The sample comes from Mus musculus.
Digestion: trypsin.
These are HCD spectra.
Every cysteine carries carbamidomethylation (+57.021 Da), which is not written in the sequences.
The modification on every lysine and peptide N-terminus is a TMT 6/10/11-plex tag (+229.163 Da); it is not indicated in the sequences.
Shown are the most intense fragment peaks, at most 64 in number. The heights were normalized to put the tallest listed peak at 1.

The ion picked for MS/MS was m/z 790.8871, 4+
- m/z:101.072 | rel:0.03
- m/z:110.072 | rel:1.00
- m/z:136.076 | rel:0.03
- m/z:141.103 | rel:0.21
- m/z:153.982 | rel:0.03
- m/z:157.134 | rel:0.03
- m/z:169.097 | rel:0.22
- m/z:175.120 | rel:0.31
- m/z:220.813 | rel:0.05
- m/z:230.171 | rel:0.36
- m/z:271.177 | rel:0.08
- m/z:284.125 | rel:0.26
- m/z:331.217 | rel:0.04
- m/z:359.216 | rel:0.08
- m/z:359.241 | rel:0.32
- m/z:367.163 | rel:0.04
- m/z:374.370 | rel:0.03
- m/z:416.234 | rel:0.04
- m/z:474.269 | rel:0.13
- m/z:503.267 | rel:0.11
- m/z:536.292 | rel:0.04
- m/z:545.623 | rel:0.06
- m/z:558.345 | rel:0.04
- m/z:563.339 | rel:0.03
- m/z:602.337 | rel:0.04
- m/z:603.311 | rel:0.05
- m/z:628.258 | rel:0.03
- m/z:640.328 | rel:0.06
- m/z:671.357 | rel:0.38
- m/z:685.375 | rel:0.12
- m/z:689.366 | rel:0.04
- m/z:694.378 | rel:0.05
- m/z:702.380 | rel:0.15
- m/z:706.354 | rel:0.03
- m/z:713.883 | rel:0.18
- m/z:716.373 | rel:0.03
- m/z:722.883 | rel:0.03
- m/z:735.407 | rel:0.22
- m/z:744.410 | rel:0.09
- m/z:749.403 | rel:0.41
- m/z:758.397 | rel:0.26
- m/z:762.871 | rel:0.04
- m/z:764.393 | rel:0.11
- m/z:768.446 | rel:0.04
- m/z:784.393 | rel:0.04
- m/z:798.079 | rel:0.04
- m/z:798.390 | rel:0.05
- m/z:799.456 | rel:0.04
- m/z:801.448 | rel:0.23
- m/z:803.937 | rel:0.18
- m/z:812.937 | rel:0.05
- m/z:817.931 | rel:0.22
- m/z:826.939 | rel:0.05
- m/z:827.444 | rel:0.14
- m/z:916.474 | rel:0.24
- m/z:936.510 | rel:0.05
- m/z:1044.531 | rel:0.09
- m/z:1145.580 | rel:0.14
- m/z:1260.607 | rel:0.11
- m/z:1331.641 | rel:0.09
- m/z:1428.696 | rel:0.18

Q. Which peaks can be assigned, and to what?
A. Q immonium (101.072) | H immonium (110.072) | int PA-CO (141.103) | int PA (169.097) | y1 (175.120) | tag ion (230.171) | y2-NH3 (271.177) | int PAD (284.125) | a1 (331.217) | b1 (359.216) | y3 (359.241) | b2 (416.234) | y4 (474.269) | b3 (503.267) | b7-H3PO4 2+ (563.339) | b4 (602.337) | y5 (603.311) | int PADTQD (628.258) | b5-H3PO4 (671.357) | b9-H3PO4 2+ (685.375) | y6 (702.380) | b10-H3PO4 2+ (713.883) | b11-H3PO4 2+ (749.403) | b10 2+ (762.871) | y20 3+ (798.079) | b11 2+ (798.390) | y7 (801.448) | b12-H3PO4 2+ (817.931) | int PKEDGA (827.444) | y8 (916.474) | y9 (1044.531) | y10 (1145.580) | y11 (1260.607) | y12 (1331.641) | y13 (1428.696)

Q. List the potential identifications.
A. EGSVS(ph)PKEDGAHPADTQDVVEDALR
Estimated probability: 0.99

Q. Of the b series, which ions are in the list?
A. b1, b2, b3, b4, b10 and b11.

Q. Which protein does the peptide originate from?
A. Thioredoxin-related transmembrane protein 4 (Tmx4, Q8C0L0), residues 300 to 324.

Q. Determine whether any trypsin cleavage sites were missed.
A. Uncut after K7; total 1.